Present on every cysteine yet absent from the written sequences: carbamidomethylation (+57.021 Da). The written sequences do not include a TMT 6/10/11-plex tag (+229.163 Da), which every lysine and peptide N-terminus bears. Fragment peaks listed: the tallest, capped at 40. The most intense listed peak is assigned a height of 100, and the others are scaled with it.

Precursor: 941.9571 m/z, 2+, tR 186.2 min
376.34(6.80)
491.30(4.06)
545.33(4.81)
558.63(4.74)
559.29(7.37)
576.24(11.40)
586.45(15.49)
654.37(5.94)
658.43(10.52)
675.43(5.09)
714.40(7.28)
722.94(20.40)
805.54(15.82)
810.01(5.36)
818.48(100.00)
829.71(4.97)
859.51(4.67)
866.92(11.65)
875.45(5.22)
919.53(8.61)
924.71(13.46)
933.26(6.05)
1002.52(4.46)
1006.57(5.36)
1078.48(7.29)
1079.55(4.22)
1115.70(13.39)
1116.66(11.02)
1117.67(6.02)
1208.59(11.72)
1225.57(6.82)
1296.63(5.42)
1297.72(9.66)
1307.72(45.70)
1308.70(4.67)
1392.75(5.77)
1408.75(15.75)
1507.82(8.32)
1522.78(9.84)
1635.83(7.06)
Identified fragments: y5 = 576.24, y6 = 675.43, y9 = 1078.48, y10 = 1225.57, b3 = 545.33, b4 = 658.43, b5 = 805.54, b6 = 919.53, b7 = 1079.55, b8 = 1208.59, b9 = 1307.72, b10 = 1408.75, b11 = 1522.78, b12 = 1635.83, y5-NH3 = 559.29, b9 13C = 1308.70
Top candidate: SLDLFNCEVTNLND, very high
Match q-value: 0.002
Observed mass: 1881.900 Da
Specificity: one end was not made by the enzyme

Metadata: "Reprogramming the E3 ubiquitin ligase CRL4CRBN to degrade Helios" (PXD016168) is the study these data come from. The specimen is from Homo sapiens. The sample: run type: fraction series; strain: Jurkat; material: cells; health: T-cell acute lymphoblastic leukemia cell line; time: 4 hours; tmt channels: vehicle (DMSO) x3, ALV1 1 µM, ALV2 1 µM; fraction: 22. The protease here was trypsin. Instrument: Orbitrap Fusion Lumos, CID. Fragments were measured at unit resolution, so match them within 0.5 m/z.